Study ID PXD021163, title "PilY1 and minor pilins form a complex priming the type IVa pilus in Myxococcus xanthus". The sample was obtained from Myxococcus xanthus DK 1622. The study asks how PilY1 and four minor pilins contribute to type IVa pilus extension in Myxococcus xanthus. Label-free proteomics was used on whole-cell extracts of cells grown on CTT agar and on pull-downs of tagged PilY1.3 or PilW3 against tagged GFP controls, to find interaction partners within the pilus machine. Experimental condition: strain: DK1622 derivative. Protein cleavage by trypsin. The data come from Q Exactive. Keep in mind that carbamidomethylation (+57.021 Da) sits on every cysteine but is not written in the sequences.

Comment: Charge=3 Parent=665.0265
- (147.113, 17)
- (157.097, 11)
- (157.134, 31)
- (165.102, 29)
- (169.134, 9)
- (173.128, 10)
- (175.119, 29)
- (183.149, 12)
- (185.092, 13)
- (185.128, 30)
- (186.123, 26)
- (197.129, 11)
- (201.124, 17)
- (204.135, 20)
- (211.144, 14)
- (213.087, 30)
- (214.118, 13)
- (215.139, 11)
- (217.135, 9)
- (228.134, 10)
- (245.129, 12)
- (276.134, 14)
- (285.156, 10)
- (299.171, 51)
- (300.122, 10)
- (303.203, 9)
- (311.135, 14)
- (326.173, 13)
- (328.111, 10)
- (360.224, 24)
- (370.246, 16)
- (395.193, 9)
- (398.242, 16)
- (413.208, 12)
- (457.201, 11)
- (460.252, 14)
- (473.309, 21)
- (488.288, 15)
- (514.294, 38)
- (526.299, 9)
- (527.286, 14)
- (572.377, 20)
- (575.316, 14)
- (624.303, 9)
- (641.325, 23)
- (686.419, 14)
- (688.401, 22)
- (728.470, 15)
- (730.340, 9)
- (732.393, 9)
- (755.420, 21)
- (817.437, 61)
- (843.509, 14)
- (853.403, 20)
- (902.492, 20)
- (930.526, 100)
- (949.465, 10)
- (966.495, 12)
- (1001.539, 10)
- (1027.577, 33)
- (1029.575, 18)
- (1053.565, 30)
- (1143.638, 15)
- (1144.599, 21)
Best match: LANNLDPDLPSDGVVIGVGK - confident
PTMs: none
Elemental formula: C87H145N23O30
Precursor mass error: +2.5 ppm
Backbone bonds with an ion: 14 of 19
Protein: Carboxyl transferase domain protein (MXAN_3759, Q1D5Y2)
Protein positions: 57-76
Organism: Myxococcus xanthus
Stretches of unproven order: L1-A2, N4-L5, P7-D8, S11-D12, G13-V14
Fragment matches:
147.113,y(1)
157.097,internal GV
157.134,a(2)
183.149,internal LP-28
185.092,internal PS
185.128,b(2)
186.123,y(2)-18
204.135,y(2)
211.144,internal LP
213.087,internal DP
214.118,internal GVG
228.134,internal NL
299.171,b(3)
300.122,internal PSD
303.203,y(3)
326.173,internal LDP
328.111,internal DPD
360.224,y(4)
457.201,internal NNLD
473.309,y(5)
514.294,y(11)(2+)
526.299,b(5)
572.377,y(6)
624.303,b(6)-17
641.325,b(6)
728.470,y(8)
853.403,b(8)
930.526,y(10)
949.465,b(9)-17
966.495,b(9)
1027.577,y(11)